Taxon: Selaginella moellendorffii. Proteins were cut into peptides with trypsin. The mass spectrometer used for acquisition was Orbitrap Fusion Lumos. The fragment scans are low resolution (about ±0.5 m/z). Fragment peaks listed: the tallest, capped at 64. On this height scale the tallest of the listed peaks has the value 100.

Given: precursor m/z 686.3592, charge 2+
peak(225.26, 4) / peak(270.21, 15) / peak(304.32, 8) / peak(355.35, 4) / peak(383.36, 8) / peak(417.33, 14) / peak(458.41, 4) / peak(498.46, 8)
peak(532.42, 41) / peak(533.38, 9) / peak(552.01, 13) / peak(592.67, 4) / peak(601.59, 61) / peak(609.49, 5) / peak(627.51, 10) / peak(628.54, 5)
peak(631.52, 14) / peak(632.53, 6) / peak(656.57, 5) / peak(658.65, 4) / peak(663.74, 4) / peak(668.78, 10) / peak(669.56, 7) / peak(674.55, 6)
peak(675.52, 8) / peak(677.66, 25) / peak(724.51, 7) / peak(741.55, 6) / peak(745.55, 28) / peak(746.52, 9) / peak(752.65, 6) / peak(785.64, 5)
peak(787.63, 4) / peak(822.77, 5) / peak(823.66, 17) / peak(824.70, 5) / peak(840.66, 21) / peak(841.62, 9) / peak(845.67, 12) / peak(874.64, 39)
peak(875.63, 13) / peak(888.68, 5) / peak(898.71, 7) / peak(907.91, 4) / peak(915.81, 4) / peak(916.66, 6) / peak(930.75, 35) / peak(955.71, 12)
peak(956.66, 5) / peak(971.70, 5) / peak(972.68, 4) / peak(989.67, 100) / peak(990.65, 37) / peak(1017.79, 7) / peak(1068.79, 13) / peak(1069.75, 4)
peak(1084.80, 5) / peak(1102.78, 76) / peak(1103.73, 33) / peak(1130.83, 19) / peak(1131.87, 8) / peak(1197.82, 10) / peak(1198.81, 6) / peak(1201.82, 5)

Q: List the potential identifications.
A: GLVLDENVDLER
Confidence in the match: high
Alternatives: n/a

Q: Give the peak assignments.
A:
mz,ion
304.32,y2+
383.36,b4+
417.33,y3+
498.46,b5+
532.42,y4+
533.38,y4+ iso1
552.01,y9++
601.59,y10++
609.49,b6-H2O+
627.51,b6+
628.54,b6+ iso1
631.52,y5+
632.53,y5+ iso1
677.66,prec-H2O++
724.51,b7-NH3+
741.55,b7+
745.55,y6+
746.52,y6+ iso1
822.77,b8-H2O+
823.66,b8-NH3+
824.70,b8-NH3+ iso1
840.66,b8+
841.62,b8+ iso1
874.64,y7+
875.63,y7+ iso1
955.71,b9+
956.66,b9+ iso1
971.70,y8-H2O+
989.67,y8+
990.65,y8+ iso1
1068.79,b10+
1069.75,b10+ iso1
1084.80,y9-H2O+
1102.78,y9+
1103.73,y9+ iso1
1197.82,b11+
1198.81,b11+ iso1
1201.82,y10+

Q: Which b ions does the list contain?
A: b4, b5, b6, b7, b8, b9, b10 and b11.

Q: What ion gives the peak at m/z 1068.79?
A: m/z 1068.79 is b10+: the first 10 residues (GLVLDENVDL), charge 1+.

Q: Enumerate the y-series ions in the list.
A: y2, y3, y4, y5, y6, y7, y8, y9 and y10.

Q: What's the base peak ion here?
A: The ion y8+ accounts for m/z 989.67: the last 8 residues (DENVDLER), charge 1+.